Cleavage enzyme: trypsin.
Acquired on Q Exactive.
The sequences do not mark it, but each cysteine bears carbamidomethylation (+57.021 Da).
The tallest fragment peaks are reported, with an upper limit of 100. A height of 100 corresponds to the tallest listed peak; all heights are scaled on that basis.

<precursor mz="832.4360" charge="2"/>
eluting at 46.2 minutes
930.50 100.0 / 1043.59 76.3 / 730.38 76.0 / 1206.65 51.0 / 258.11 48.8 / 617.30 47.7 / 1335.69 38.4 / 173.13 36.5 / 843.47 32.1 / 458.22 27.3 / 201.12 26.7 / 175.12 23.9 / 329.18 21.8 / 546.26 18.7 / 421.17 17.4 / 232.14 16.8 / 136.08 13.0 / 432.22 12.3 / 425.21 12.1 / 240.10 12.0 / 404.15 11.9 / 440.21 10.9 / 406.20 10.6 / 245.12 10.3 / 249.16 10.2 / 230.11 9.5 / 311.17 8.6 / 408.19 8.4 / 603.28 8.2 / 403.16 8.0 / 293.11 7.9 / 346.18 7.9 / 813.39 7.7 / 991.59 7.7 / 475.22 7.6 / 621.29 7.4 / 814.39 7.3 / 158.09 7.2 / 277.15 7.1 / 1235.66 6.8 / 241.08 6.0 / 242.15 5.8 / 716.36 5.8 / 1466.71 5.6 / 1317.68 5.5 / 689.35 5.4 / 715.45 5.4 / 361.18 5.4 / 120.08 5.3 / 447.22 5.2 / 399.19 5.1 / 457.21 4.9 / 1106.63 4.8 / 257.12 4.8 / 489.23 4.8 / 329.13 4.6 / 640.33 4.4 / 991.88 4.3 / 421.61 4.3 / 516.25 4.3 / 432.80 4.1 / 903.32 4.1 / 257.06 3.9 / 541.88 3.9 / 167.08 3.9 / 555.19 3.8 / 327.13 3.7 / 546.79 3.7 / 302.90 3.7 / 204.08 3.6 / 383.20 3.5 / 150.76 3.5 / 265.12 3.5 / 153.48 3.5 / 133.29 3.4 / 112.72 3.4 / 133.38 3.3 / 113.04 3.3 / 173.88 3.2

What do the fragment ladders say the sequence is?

A precursor at m/z 832.4360 with charge 2+ means a neutral mass of 1662.857 Da.

Reading from the C-terminal end, the y series starts at water plus a proton (19.018):
y1 175.12: +156.10 = R
y2 232.14: +57.02 = G
y3 361.18: +129.04 = E
y4 432.22: +71.04 = A
y5 546.26: +114.04 = N
y6 617.30: +71.04 = A
y7 730.38: +113.08 = L/I
y8 843.47: +113.09 = L/I
y9 930.50: +87.03 = S
y10 1043.59: +113.09 = L/I
y11 1206.65: +163.06 = Y
y12 1335.69: +129.04 = E
From the end of the y ladder to the whole peptide (MH+): 328.17 = an unread stretch

The b-ion series, read from the N-terminus, with a start of 1.007 (one proton):
b2 201.12: +200.11 = a mass that would fit L/I + S, or T + V
b3 329.18: +128.06 = Q
b4 458.22: +129.04 = E
b5 621.29: +163.07 = Y

That gives [200.11]QEYLSLLANAEGR; these steps do not settle the rest. L stands for leucine or isoleucine, which have the same mass.

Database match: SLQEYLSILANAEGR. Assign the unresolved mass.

- SL: calculated 200.116, observed 200.11
Calculated mass 1662.858 Da; observed 1662.857 Da.

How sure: 99%
Annotation:
y1: 175.12
y2: 232.14
y3: 361.18
y4: 432.22
y5: 546.26
y6: 617.30
y7: 730.38
y8: 843.47
y9: 930.50
y10: 1043.59
y11: 1206.65
y12: 1335.69
b2: 201.12
b3: 329.18
b4: 458.22
b5: 621.29
y1-NH3: 158.09
y12-H2O: 1317.68
b3-H2O: 311.17
b4-H2O: 440.21
b5-H2O: 603.28
b6-H2O: 716.36
a2: 173.13
int QE-CO: 230.11
int QE-H2O: 240.10
int LQ: 242.15
int YL-CO: 249.16
int ANA: 257.12
int QE: 258.11
int EY-CO: 265.12
int YL: 277.15
int EY: 293.11
int QEY-H2O: 403.16
int EYL: 406.20
int QEY: 421.17
immonium Y: 136.08